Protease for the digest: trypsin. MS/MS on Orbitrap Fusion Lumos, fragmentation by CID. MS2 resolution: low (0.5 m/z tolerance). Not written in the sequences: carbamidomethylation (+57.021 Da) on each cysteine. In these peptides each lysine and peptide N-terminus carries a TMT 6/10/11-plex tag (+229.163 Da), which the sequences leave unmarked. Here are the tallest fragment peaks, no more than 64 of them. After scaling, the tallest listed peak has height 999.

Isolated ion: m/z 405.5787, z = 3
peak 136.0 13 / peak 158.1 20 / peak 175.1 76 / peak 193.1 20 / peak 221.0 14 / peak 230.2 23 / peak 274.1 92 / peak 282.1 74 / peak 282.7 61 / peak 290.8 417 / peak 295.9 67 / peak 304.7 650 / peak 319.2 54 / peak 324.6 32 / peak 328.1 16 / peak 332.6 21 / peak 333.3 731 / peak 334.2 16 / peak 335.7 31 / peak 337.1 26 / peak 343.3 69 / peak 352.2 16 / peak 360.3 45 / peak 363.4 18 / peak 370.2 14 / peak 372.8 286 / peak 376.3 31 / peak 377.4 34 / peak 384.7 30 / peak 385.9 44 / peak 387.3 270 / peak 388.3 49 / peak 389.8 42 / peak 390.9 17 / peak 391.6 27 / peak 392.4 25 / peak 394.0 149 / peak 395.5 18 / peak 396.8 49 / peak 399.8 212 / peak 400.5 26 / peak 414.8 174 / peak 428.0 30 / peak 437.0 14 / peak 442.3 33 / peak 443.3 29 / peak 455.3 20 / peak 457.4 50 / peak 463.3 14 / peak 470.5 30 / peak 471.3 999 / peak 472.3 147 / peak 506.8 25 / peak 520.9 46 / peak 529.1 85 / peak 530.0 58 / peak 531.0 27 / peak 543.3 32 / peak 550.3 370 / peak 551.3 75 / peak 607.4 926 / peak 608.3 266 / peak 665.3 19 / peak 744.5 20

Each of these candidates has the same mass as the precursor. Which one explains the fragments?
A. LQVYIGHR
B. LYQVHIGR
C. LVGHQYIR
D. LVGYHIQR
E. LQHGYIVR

Which one? E, LQHGYIVR. The counts of b and y ions that match are 7 for A, 6 for B, 6 for C, 7 for D and 15 for E.

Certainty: 99%
Labelled peaks:
158.1,y1-NH3
175.1,y1
274.1,y2
333.3,b4²⁺
343.3,b1
372.8,y6²⁺
387.3,y3
388.3,y3 13C
399.8,precursor-H2O³⁺
414.8,b5²⁺
471.3,b2 or b6²⁺
520.9,b7²⁺
550.3,y4
551.3,y4 13C
607.4,y5
744.5,y6